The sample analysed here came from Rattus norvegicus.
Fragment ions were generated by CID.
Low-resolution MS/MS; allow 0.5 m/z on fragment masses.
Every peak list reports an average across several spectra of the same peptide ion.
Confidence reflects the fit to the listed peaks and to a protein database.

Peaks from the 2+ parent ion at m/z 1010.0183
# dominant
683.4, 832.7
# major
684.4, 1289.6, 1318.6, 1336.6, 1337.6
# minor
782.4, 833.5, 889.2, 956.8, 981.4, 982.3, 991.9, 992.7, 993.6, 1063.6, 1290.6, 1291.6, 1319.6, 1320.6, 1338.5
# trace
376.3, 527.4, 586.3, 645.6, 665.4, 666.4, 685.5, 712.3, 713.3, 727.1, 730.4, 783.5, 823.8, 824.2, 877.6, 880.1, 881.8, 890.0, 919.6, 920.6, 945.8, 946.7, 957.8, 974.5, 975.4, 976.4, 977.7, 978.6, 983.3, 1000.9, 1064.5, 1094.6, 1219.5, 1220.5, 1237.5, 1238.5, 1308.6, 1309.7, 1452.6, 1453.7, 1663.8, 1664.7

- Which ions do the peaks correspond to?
  - 376.3: y4
- 586.3: y6
- 665.4: y7-H2O
- 683.4: y7
- 684.4: y7 isotope
- 712.3: b6-H2O
- 727.1: y14++
- 730.4: b6
- 782.4: y8
- 783.5: y8 isotope
- 832.7: y16++
- 889.2: y17++
- 976.4: y10
- 1000.9: precursor-H2O++
- 1063.6: y11
- 1064.5: y11 isotope
- 1219.5: b11-H2O
- 1237.5: b11
- 1238.5: b11 isotope
- 1289.6: y13
- 1290.6: y13 isotope
- 1308.6: a12
- 1318.6: b12-H2O
- 1336.6: b12
- 1337.6: b12 isotope
- 1663.8: y16
- 1664.7: y16 isotope

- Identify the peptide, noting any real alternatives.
  EILPNYPESGHVPPLSGGR (confidence 99%)

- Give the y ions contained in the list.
  y4, y6, y7, y8, y10, y11, y13, y14, y16 and y17.

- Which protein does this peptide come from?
  Nidogen-2 (Nid2, B5DFC9), residues 460 to 478.

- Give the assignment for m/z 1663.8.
  m/z 1663.8 represents y16, namely the last 16 residues (PNYPESGHVPPLSGGR), charge 1+.

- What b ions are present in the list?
  b6, b11 and b12.